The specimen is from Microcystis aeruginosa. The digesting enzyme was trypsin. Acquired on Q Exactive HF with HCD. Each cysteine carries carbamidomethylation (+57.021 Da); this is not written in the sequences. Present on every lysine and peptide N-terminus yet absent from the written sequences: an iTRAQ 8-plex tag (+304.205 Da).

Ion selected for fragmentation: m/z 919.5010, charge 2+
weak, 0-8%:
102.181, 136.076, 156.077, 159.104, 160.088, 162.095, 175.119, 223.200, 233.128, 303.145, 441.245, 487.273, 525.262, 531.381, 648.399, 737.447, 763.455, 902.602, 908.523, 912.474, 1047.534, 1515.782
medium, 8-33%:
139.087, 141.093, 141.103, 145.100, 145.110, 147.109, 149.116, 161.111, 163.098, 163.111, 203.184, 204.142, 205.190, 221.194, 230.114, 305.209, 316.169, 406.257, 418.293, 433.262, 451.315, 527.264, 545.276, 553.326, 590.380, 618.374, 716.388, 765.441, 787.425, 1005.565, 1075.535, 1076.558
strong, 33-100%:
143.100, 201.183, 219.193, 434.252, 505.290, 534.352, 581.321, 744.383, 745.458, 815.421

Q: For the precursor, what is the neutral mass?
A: (m/z − 1.00728) × 2 = 1836.987 Da.

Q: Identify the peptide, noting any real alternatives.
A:
- EFYAPYPNTK: 98%

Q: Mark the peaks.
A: 451.315 y1, 763.455 y4, 434.252 b1, 581.321 b2, 744.383 b3, 815.421 b4, 912.474 b5, 1075.535 b6, 534.352 y2-H2O, 648.399 y3-H2O, 1005.565 y6-H2O, 406.257 a1, 553.326 a2, 716.388 a3, 787.425 a4, 1047.534 a6, 136.076 imm. Y, 305.209 cleaved tag

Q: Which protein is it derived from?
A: Phycobiliprotein ApcE (apcE, B0JW16), residues 795 to 804.

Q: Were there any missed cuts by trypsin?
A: None present.